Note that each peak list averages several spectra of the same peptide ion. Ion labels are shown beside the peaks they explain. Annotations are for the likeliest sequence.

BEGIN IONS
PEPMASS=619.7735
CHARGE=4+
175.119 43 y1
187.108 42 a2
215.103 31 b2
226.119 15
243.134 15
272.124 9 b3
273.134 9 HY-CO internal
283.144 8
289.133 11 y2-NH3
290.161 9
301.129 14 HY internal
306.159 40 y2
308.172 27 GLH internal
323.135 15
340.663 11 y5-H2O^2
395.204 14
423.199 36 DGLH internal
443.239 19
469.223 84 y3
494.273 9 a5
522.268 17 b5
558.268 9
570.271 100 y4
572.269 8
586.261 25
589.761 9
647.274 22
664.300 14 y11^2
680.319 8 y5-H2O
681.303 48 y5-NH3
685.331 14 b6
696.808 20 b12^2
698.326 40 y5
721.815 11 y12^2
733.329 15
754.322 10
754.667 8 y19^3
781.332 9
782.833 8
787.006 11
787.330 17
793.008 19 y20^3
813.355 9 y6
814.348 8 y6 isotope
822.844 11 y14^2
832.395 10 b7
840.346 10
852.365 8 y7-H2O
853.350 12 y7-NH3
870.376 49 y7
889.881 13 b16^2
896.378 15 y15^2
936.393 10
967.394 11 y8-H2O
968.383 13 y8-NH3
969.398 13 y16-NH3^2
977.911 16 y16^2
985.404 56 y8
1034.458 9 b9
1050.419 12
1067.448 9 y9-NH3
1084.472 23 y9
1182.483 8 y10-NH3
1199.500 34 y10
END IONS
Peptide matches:
* VDGLHYFSDN[+0.9840]KDVDGDQTYMR - 99%
PTMs: deamidation on N10; Explained intensity: 79%; Cleavages seen: 18 of 20; Protein match: Outer membrane porin C (ompC, P06996); Organism: Escherichia coli

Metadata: Derived from Escherichia coli. The spectra were recorded with HCD fragmentation.